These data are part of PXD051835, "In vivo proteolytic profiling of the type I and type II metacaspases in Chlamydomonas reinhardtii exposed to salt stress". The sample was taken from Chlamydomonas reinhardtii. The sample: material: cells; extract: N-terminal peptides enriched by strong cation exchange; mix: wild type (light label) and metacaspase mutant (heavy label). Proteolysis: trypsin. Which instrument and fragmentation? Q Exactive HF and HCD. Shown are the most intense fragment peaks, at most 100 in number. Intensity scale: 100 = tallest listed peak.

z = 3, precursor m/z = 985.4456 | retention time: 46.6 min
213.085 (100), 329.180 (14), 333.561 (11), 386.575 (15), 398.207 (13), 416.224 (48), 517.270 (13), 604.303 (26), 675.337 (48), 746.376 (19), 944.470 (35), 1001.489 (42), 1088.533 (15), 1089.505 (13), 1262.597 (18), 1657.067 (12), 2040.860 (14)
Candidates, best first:
1) VAASPQATADSGNSSSSSSSSSGPTAASTPSGR: 90%
Modified residues: none; Formula: C114H188N38O54; Error: +0.6 ppm; Matched intensity: 64%; Protein match: Uncharacterized protein (CHLRE_03g165550v5, A0A2K3DWP5); Order not fixed by the main ion series: V1-S4, P5-S19, P24-T25, P30-R33
Fragment matches: 416.224 [y4], 675.337 [y7], 1001.489 [y11], 944.470 [y10], 604.303 [y6], 746.376 [y8], 1262.597 [y14], 1088.533 [y12], 329.180 [b4], 398.207 [y4-H2O], 517.270 [y5]